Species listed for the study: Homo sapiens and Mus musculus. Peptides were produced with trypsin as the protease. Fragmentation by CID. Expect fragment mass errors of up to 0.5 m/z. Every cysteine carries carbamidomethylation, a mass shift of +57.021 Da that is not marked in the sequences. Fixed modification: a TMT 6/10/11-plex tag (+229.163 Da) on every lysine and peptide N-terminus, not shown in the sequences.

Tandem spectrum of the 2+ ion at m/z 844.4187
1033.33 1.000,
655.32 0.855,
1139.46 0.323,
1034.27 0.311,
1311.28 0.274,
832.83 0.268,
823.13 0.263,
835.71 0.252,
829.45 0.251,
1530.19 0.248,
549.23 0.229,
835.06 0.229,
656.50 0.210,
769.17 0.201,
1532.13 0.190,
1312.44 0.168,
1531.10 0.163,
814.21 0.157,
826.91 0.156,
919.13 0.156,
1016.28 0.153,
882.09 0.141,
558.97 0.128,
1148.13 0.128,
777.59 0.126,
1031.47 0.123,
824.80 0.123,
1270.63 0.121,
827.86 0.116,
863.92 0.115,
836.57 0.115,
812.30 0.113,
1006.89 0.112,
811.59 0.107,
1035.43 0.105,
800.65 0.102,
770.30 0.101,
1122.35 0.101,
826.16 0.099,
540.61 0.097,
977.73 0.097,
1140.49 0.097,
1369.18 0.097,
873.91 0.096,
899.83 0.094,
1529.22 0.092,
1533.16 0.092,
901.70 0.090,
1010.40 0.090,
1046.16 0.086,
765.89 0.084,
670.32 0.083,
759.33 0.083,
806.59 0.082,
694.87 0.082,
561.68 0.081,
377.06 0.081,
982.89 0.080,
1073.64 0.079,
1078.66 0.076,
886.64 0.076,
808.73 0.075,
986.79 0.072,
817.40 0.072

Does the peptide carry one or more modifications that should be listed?
No reportable modification.

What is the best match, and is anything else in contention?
{"FYDNIQEMVGSR": "confident"}

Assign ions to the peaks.
1033.33	y9
655.32	b3
1139.46	b7
1034.27	y9 isotope
1311.28	y11
549.23	y5
835.06	p-H2O++
656.50	b3 isotope
769.17	b4
1312.44	y11 isotope
919.13	y8
1016.28	y9-NH3
882.09	b5
1148.13	y10
770.30	b4 isotope
1122.35	b7-NH3
1140.49	b7 isotope
1010.40	b6
377.06	b1